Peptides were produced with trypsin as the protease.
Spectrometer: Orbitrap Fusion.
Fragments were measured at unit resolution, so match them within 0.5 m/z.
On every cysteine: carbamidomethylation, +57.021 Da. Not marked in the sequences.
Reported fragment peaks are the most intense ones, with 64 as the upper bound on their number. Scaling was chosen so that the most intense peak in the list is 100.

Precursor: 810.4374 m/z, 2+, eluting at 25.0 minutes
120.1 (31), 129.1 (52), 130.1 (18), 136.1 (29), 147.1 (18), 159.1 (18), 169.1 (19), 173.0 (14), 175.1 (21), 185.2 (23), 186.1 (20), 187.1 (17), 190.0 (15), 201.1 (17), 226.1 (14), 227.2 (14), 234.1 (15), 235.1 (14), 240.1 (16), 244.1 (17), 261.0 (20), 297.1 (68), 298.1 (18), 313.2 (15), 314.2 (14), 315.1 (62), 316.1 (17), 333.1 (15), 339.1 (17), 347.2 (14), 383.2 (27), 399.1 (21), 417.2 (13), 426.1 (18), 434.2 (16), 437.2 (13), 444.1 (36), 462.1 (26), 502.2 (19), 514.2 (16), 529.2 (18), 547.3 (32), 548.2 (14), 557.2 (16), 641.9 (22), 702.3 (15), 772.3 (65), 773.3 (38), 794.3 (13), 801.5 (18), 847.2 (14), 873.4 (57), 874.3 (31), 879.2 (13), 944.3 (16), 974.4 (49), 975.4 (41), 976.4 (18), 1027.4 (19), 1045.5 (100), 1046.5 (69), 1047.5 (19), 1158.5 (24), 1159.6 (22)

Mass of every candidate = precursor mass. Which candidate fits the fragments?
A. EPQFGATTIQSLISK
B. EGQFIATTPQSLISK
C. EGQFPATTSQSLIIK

(B)
Totals of matched b and y ions: 6 for A, 13 for B and 6 for C.

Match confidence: 99%
Peak labels: y(1) at 147.1 | y(2) at 234.1 | y(3) at 347.2 | y(5) at 547.3 | y(7) at 772.3 | y(8) at 873.4 | y(8)++ at 437.2 | y(9) at 974.4 | y(10) at 1045.5 | y(11) at 1158.5 | b(3) at 315.1 | b(4) at 462.1 | y(1)-H2O at 129.1 | b(2)-H2O at 169.1 | b(3)-H2O at 297.1 | b(4)-H2O at 444.1 | b(5)-H2O at 557.2 | a(2) at 159.1 | a(4) at 434.2 | precursor-H2O++ at 801.5 | Imm-F at 120.1 | y(5) iso1 at 548.2 | y(7) iso1 at 773.3 | y(8) iso1 at 874.3 | y(10) iso1 at 1046.5 | y(11) iso1 at 1159.6